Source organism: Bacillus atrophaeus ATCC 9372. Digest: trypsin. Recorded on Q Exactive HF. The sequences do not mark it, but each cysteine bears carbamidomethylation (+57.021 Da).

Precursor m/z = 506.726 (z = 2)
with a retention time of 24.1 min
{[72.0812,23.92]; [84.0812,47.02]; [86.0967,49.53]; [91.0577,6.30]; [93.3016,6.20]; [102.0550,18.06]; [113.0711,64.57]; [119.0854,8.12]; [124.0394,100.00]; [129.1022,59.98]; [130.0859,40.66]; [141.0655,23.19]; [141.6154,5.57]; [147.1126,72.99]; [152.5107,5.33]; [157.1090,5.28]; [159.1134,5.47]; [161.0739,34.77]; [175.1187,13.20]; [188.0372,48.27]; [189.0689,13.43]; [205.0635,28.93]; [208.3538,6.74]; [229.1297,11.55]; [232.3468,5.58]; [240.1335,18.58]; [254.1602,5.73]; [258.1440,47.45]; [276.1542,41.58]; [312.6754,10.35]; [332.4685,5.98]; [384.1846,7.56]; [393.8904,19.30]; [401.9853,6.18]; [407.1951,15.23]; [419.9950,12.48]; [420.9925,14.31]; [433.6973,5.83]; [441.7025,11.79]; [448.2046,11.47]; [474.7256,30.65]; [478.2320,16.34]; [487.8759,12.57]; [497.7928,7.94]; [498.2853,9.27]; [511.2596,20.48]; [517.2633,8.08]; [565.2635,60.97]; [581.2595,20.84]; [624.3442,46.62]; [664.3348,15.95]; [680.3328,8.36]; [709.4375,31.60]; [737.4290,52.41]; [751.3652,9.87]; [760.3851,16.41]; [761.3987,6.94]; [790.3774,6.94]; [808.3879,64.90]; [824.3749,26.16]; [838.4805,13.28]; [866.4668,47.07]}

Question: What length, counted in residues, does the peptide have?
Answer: 10 residues in total.

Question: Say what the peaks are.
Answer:
m/z 147.1126: y(1) +K
m/z 276.1542: y(2) +E
m/z 407.1951: y(3) +M
m/z 478.2320: y(4) +A
m/z 565.2635: y(5) +S
m/z 664.3348: y(6) +V
m/z 751.3652: y(7) +S
m/z 808.3879: y(8) +G
m/z 205.0635: b(2) +GM[Oxidation]
m/z 129.1022: y(1)-H2O
m/z 130.0859: y(1)-NH3
m/z 258.1440: y(2)-H2O
m/z 790.3774: y(8)-H2O
m/z 141.0655: b(2)-CH4SO
m/z 384.1846: b(5)-CH4SO
m/z 474.7256: parent-CH4SO^2
m/z 72.0812: V immonium
m/z 84.0812: K-NH3 immonium
m/z 102.0550: E immonium

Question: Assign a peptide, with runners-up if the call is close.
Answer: GM[Oxidation]GSVSAMEK (prob. 99%)
Looks chimeric with: RPQELIEK (2+), giving b(2) 254.1602, b(4) 511.2596, b(5) 624.3442, b(6) 737.4290, b(7) 866.4668